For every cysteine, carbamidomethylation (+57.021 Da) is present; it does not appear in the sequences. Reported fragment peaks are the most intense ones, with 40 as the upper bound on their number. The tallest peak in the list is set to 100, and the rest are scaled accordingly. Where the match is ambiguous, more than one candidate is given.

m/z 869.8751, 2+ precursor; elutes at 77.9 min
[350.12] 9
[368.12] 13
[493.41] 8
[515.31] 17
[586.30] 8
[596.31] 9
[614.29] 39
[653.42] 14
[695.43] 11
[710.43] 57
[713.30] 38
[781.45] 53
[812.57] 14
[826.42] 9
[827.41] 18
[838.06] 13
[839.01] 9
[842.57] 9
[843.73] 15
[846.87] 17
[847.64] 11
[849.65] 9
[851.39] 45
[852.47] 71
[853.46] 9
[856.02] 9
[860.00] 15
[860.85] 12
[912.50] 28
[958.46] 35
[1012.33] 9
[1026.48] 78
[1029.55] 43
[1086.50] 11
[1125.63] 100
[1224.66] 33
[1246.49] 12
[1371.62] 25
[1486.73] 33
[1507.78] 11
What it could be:
1) DHDFVVNMAGCNFGR [99%]
Error: +0.3 ppm; Explained intensity: 73%; Bonds covered: 12 of 14; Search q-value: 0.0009; Organism: Saccharomyces cerevisiae; Neutral mass: 1737.736 Da; Order not shown by the fragments: N12-F13, G14-R15
Ions assigned:
- y4, 493.41
- y5, 653.42
- y6, 710.43
- y7, 781.45
- y8, 912.50
- y9, 1026.48
- y10, 1125.63
- y11, 1224.66
- y12, 1371.62
- y13, 1486.73
- y14++, 812.57
- b3, 368.12
- b4, 515.31
- b5, 614.29
- b6, 713.30
- b7, 827.41
- b8, 958.46
- b9, 1029.55
- b10, 1086.50
- b11, 1246.49
- b13, 1507.78
- b3-H2O, 350.12
- b5-H2O, 596.31
- b6-H2O, 695.43
- a5, 586.30

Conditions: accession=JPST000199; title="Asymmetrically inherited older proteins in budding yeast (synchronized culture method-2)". Sample source (organism): Saccharomyces cerevisiae. Sample details: run type: fraction series; material: mother cells; time: one synchronized cell cycle from virgin G1 cells; fraction: 8. The digesting enzyme was trypsin. The peptides were measured on LTQ Orbitrap. Low-resolution MS/MS; allow 0.5 m/z on fragment masses.